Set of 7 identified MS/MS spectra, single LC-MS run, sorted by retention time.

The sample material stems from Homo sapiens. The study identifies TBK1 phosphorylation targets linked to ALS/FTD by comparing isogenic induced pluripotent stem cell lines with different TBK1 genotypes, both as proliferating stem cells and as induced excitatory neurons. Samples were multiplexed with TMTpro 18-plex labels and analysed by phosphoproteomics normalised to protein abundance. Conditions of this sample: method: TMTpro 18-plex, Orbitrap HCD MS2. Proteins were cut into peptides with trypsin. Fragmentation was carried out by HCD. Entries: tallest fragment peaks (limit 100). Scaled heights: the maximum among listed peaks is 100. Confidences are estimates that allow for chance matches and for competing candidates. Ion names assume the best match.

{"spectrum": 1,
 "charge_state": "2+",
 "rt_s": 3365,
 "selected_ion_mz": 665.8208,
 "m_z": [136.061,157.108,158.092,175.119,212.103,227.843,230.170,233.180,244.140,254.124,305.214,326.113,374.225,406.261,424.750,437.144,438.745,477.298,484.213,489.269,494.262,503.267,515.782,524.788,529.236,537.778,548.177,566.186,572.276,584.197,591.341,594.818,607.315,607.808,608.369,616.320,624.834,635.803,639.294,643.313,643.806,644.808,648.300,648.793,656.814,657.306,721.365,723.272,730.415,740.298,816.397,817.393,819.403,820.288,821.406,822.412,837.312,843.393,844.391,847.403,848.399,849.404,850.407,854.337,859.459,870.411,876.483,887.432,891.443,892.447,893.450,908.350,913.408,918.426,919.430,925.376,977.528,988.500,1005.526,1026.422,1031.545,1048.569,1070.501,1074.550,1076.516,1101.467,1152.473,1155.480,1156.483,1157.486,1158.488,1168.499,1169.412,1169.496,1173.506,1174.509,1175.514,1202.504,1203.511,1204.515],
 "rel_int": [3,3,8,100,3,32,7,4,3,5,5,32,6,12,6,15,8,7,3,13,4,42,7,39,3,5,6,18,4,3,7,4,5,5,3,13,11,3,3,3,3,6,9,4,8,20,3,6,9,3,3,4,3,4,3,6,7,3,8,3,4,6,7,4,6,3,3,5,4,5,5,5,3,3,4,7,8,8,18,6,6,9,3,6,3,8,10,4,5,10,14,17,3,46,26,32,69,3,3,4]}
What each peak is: y(1) (175.12) | y(2) (326.11) | y(4) (584.20) | y(5) (740.30) | y(6) (854.34) | y(7) (925.38) | b(1) (406.26) | b(2) (477.30) | b(3) (591.34) | b(4)++ (374.23) | b(5) (876.48) | b(5)++ (438.75) | b(6) (1005.53) | b(6)++ (503.27) | y(1)-H2O (157.11) | y(1)-NH3 (158.09) | y(3)-H2O (437.14) | y(4)-H2O (566.19) | y(5)-NH3 (723.27) | y(6)-NH3 (837.31) | y(7)-NH3 (908.35) | b(4)-NH3 (730.42) | b(5)-NH3 (859.46) | b(6)-NH3 (988.50) | b(6)-H2O++ (494.26) | a(6) (977.53) | precursor-H2O++ (656.81) | precursor-NH3++ (657.31) | internal NREE (529.24) | cleaved tag (305.21)
Best candidate: [TMTpro]-TANREEC[Trioxidation]R (90%)

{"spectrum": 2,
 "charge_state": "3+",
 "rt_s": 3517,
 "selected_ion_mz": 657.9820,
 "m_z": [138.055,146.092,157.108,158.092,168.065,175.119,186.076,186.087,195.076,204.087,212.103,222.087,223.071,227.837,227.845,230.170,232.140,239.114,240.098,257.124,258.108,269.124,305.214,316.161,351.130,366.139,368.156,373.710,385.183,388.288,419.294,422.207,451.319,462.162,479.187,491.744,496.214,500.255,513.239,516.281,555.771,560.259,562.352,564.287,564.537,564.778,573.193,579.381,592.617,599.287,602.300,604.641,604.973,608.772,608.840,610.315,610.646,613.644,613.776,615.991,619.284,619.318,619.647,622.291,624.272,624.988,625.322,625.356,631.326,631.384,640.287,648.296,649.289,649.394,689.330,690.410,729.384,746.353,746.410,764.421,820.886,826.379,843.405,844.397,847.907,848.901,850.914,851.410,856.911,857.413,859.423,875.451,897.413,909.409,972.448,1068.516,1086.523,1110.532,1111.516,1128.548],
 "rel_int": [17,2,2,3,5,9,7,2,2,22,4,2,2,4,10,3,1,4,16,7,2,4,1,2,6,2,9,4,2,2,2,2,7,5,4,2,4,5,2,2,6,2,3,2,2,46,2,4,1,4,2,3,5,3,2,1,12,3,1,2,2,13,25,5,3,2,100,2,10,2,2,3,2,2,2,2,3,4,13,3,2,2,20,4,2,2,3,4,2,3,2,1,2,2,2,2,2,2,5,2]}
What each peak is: y(1) (175.12) | y(2) (232.14) | y(6) (602.30) | y(7) (689.33) | y(8) (746.35) | y(9) (843.41) | y(9)++ (422.21) | y(10)++ (500.26) | y(11) (1128.55) | y(11)++ (564.78) | y(12)++ (622.29) | y(1)-H2O (157.11) | y(1)-NH3 (158.09) | y(10)-NH3++ (491.74) | y(11)-H2O (1110.53) | y(11)-H2O++ (555.77) | y(12)-NH3++ (613.78) | b(3)-H3PO4 (631.38) | b(4)-H3PO4 (746.41) | b(4)-H2O (826.38) | b(4)-H3PO4++ (373.71) | b(5)-H3PO4 (875.45) | b(6)-H2O (1111.52) | b(6)-H3PO4++ (516.28) | precursor-H3PO4+++ (625.32) | internal GQ (186.09) | cleaved tag (305.21)
Best candidate: [TMTpro]-RTS[Phospho]N[Deamidated]ERPGSGQGQGR (85%)

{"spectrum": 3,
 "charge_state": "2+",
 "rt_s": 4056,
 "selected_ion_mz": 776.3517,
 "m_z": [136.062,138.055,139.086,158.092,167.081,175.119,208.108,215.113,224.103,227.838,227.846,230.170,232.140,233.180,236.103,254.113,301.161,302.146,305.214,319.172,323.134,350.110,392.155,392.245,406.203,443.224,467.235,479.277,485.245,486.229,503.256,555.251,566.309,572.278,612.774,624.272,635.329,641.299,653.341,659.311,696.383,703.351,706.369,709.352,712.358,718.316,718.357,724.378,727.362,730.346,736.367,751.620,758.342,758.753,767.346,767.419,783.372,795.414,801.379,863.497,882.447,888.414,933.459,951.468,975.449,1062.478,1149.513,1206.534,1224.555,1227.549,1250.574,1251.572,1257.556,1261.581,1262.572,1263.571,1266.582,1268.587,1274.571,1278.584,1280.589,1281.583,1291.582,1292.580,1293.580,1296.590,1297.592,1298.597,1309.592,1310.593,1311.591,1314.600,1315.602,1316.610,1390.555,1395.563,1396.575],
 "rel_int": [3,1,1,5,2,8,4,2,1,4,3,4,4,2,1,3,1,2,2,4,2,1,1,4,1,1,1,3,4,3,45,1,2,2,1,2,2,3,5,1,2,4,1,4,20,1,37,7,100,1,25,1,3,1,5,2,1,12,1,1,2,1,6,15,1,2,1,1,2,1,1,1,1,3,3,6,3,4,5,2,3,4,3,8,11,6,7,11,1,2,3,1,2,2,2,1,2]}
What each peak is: y(1) (175.12) | y(2) (232.14) | y(3) (319.17) | y(4) (406.20) | y(5) (503.26) | b(1) (392.25) | b(2) (479.28) | b(3) (566.31) | b(4) (653.34) | b(5) (724.38) | b(6) (795.41) | b(7) (882.45) | y(1)-NH3 (158.09) | y(2)-NH3 (215.11) | y(3)-H2O (301.16) | y(3)-NH3 (302.15) | y(5)-H2O (485.25) | y(5)-NH3 (486.23) | y(6)-H3PO4 (572.28) | y(7)-H3PO4 (659.31) | y(8)-H3PO4 (730.35) | y(9)-H3PO4 (801.38) | y(10)-H3PO4 (888.41) | y(11)-H3PO4 (975.45) | y(12)-H3PO4 (1062.48) | b(4)-H2O (635.33) | b(5)-H2O (706.37) | b(8)-H3PO4 (951.47) | a(5) (696.38) | a(6) (767.42) | precursor-H3PO4++ (727.36) | precursor-H2O++ (767.35) | cleaved tag (305.21)
Best candidate: [TMTpro]-SSSSAASS[Phospho]PSSGR (99%)

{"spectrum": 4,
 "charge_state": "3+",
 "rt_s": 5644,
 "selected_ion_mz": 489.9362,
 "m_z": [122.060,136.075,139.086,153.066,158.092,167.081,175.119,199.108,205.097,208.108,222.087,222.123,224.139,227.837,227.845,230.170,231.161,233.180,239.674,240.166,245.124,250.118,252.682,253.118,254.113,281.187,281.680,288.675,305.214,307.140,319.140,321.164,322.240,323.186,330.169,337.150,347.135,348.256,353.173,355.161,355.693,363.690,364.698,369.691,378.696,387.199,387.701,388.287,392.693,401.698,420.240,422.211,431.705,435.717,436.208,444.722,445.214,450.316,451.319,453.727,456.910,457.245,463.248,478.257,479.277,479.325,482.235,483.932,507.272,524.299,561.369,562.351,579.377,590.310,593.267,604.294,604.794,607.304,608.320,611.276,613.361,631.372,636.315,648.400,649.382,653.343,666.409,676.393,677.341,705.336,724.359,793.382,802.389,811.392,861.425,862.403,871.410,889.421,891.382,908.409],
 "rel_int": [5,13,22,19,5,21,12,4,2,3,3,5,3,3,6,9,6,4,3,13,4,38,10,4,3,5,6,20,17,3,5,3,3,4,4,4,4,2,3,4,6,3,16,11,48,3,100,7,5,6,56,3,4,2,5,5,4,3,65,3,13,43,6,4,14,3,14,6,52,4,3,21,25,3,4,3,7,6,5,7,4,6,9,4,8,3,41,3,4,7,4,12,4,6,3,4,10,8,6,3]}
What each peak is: y(1) (451.32) | y(2) (579.38) | y(3) (666.41) | b(1) (420.24) | b(2) (507.27) | b(3) (636.32) | b(4) (705.34) | b(5) (802.39) | b(6) (889.42) | y(2)-H2O (561.37) | y(2)-NH3 (562.35) | y(2)-NH3++ (281.68) | y(3)-H2O (648.40) | y(3)-NH3 (649.38) | b(6)-H2O (871.41) | a(2) (479.28) | a(3) (608.32) | a(4) (677.34) | a(6) (861.43) | precursor-H2O+++ (483.93) | internal S[Dehydrated]PS (254.11) | cleaved tag (305.21)
Best candidate: [TMTpro]-DSES[Dehydrated]PSQK[TMTpro] (90%)

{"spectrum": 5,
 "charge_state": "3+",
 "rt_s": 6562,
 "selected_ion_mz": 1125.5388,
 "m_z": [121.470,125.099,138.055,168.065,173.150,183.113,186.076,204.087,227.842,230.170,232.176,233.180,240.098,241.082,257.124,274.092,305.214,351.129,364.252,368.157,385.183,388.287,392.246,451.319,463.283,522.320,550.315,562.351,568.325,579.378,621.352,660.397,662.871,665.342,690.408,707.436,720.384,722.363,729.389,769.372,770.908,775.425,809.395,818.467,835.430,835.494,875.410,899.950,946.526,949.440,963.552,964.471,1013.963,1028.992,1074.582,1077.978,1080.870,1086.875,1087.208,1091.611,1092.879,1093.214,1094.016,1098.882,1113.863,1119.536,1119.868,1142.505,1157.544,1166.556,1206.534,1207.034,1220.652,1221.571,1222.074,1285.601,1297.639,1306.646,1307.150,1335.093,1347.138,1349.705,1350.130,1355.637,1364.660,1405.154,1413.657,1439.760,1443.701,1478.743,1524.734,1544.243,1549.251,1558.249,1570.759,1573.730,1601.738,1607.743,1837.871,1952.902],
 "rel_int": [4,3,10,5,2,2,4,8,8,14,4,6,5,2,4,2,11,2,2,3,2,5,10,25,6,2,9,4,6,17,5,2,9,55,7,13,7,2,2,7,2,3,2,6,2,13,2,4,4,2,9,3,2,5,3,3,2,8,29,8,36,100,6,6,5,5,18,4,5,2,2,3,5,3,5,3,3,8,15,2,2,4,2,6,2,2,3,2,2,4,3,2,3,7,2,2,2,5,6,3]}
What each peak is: y(1) (451.32) | y(2) (579.38) | y(3) (707.44) | y(4) (835.49) | y(5) (963.55) | y(6) (1091.61) | y(7) (1220.65) | y(8) (1349.71) | y(9) (1478.74) | y(12) (1837.87) | y(13) (1952.90) | y(17)++ (1355.64) | b(1) (392.25) | b(2) (463.28) | b(3) (550.32) | b(4) (665.34) | b(5) (722.36) | b(9)++ (769.37) | b(14)++ (1077.98) | b(15)++ (1142.51) | b(16)++ (1206.53) | y(2)-NH3 (562.35) | y(3)-NH3 (690.41) | y(4)-NH3 (818.47) | y(5)-NH3 (946.53) | y(6)-NH3 (1074.58) | y(17)-H3PO4++ (1306.65) | b(8)-H3PO4++ (662.87) | b(9)-H3PO4 (1439.76) | b(9)-H3PO4++ (720.38) | b(10)-H3PO4++ (770.91) | b(11)-H3PO4++ (835.43) | b(11)-H2O++ (875.41) | b(12)-H3PO4++ (899.95) | b(13)-H3PO4++ (964.47) | b(14)-H3PO4++ (1028.99) | b(16)-H3PO4++ (1157.54) | b(17)-H3PO4++ (1221.57) | b(18)-H3PO4++ (1285.60) | b(20)-H3PO4++ (1413.66) | a(1) (364.25) | a(3) (522.32) | precursor-H3PO4+++ (1092.88) | precursor-H2O+++ (1119.54) | precursor-NH3+++ (1119.87) | internal QQ (257.12) | internal QQQ (385.18) | cleaved tag (305.21) | precursor-H3PO4+++ iso1 (1093.21) | b(16)++ iso1 (1207.03) | b(17)-H3PO4++ iso1 (1222.07) | y(17)-H3PO4++ iso1 (1307.15)
Best candidate: [TMTpro]-SASN[Deamidated]GS[Phospho]K[TMTpro]TDTEEEEEQQQQQK[TMTpro] (90%)

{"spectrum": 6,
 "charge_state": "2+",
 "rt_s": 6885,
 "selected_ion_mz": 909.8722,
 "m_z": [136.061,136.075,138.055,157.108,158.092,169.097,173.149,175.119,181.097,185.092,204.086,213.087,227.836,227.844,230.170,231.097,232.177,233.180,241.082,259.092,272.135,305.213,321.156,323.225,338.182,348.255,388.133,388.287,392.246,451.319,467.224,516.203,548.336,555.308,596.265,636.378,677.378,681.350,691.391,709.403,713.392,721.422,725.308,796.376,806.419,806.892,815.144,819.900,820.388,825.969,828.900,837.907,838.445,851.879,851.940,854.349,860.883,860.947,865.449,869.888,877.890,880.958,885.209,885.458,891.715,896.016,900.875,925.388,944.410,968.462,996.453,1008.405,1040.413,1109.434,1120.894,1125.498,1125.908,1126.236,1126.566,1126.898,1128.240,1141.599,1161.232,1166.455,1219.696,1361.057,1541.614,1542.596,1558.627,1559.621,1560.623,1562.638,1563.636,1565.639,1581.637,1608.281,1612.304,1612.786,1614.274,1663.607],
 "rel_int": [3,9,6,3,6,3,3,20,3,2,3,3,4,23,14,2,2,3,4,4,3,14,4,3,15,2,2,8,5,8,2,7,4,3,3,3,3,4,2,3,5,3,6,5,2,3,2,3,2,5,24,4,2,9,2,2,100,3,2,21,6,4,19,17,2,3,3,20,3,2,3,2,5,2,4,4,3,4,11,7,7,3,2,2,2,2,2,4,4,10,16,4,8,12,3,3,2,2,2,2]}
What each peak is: y(1) (175.12) | y(2) (338.18) | y(3) (467.22) | y(4) (596.27) | y(5) (725.31) | y(6) (854.35) | y(7) (925.39) | y(8) (1040.41) | b(1) (392.25) | b(2) (555.31) | y(1)-H2O (157.11) | y(1)-NH3 (158.09) | y(2)-NH3 (321.16) | y(9)-H3PO4 (1109.43) | y(10)-H3PO4 (1166.46) | b(4)-H3PO4 (681.35) | b(5)-H3PO4 (796.38) | b(7)-H3PO4 (996.45) | b(8)-H3PO4 (1125.50) | precursor-H3PO4++ (860.88) | internal EEE (388.13) | immonium Y (136.08) | cleaved tag (305.21)
Best candidate: [TMTpro]-SYGS[Phospho]DAEEEEYR (99%)

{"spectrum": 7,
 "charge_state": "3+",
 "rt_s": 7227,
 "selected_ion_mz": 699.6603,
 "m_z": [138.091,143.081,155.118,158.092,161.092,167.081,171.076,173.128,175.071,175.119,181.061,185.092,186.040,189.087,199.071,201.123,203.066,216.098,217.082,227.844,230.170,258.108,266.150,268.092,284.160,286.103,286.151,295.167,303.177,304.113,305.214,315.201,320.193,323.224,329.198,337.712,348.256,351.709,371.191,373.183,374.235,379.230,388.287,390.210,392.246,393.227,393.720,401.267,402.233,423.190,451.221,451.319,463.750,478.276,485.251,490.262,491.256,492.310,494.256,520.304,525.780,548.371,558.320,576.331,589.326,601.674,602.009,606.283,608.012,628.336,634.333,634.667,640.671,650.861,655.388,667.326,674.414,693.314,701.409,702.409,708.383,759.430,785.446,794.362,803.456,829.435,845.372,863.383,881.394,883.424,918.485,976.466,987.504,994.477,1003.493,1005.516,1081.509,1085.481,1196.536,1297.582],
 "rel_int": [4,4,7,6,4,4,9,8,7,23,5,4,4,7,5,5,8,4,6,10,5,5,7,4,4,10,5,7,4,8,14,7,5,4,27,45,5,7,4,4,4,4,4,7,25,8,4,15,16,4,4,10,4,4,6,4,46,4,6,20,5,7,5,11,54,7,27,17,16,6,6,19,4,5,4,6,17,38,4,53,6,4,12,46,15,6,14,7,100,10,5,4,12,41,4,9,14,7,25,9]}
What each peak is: y(1) (175.12) | y(2) (303.18) | y(3) (390.21) | y(4) (491.26) | y(5) (606.28) | y(6) (693.31) | y(7) (794.36) | y(8) (881.39) | y(9) (994.48) | y(10) (1081.51) | y(11) (1196.54) | y(12) (1297.58) | b(1) (392.25) | b(2) (520.30) | y(1)-NH3 (158.09) | y(2)-NH3 (286.15) | y(3)-NH3 (373.18) | y(8)-H2O (863.38) | y(9)-H2O (976.47) | b(3)-H3PO4 (589.33) | b(4)-H3PO4 (702.41) | b(5)-H3PO4 (803.46) | b(5)-H2O (883.42) | b(6)-H3PO4 (918.49) | b(7)-H3PO4 (1005.52) | b(7)-H2O (1085.48) | a(2) (492.31) | internal ST-CO (161.09) | internal ST-H2O (171.08) | internal SL-CO (173.13) | internal N[Deamidated]S-CO (175.07) | internal ST (189.09) | internal TN[Deamidated]-H2O (199.07) | internal SL (201.12) | internal N[Deamidated]S (203.07) | internal SQ (216.10) | internal TN[Deamidated] (217.08) | internal TN[Deamidated]S-H2O (286.10) | internal TN[Deamidated]S (304.11) | cleaved tag (305.21)
Best candidate: [TMTpro]-SQS[Phospho]LTN[Deamidated]SLSTSDTSQR (90%)